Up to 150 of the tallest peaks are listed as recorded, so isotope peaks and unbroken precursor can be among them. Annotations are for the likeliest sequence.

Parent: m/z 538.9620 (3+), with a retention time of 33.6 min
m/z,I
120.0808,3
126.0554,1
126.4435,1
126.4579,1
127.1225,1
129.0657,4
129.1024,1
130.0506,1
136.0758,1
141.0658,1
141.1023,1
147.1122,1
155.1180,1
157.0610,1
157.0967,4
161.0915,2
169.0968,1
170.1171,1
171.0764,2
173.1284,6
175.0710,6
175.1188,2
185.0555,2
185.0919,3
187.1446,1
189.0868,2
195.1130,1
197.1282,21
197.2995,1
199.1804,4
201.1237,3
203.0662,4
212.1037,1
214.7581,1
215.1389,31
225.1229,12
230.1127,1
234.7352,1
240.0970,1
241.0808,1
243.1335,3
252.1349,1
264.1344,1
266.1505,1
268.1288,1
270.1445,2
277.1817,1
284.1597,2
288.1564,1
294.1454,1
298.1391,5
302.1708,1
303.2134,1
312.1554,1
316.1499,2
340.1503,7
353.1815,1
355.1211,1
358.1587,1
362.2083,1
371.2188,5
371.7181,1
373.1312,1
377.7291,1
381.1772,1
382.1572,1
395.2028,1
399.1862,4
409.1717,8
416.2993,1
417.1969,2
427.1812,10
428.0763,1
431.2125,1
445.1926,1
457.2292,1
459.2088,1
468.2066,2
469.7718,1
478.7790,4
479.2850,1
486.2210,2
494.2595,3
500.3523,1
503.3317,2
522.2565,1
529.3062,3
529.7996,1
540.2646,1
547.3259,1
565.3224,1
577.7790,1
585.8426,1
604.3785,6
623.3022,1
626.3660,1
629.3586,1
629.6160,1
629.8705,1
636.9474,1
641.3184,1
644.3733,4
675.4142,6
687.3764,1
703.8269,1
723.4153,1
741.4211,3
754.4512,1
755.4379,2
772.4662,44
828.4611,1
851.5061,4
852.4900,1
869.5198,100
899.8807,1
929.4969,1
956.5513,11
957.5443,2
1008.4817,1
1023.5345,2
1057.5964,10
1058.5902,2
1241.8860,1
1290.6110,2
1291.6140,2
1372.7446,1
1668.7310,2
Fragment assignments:
147.1122	y1 +K
303.2134	y2 +R
416.2993	y3 +L
503.3317	y4 +S
604.3785	y5 +T
675.4142	y6 +A
772.4662	y7 +P
869.5198	y8 +P
956.5513	y9 +S
478.7790	y9(2+)
1057.5964	y10 +T
529.3062	y10(2+)
585.8426	y11(2+) +I
629.3586	y12(2+) +S
1372.7446	y13 +D
243.1335	b2 +EI
358.1587	b3 +D
445.1926	b4 +S
129.1024	y1-18
754.4512	y7-18
755.4379	y7-17
377.7291	y7-18(2+)
851.5061	y8-18
852.4900	y8-17
469.7718	y9-18(2+)
225.1229	b2-18
340.1503	b3-18
427.1812	b4-18
641.3184	b6-18
215.1389	a2
417.1969	a4
141.1023	PA-28 internal
157.0967	SP-28 internal
161.0915	TS-28 internal
169.0968	PA internal
171.0764	TS-18 internal
173.1284	SI-28 internal
175.0710	DS-28 internal
185.0555	DS-18 internal
185.0919	SP internal
189.0868	TS internal
195.1130	PP internal
201.1237	SI internal
203.0662	DS internal
252.1349	PAT-18 internal
266.1505	PPA internal
270.1445	PAT internal
284.1597	SIT-18 internal
298.1391	IDS-18 internal
302.1708	SIT internal
316.1499	IDS internal
353.1815	SPPA internal
626.3660	PATSLR internal
479.2850	y9(2+) isotope
Assignment: EIDSITSPPATSLRK 99%
Modifications: none
Formula: C69H119N19O25
Calculated monoisotopic mass: 1613.8625 Da
Intensity explained: 75%
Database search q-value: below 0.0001
Neutral mass: 1613.864 Da
Stretches of unproven order: E1-I2

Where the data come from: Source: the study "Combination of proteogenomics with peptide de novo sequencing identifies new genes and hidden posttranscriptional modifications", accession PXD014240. Source organism: Sordaria macrospora. Experimental condition: strain: R19027 (wild type); genotype: wild type; genome: PRJNA391581; material: mycelium; time: 7 days; medium: BMM liquid medium; method: trypsin digestion, pH 8. Proteolytic enzyme: trypsin.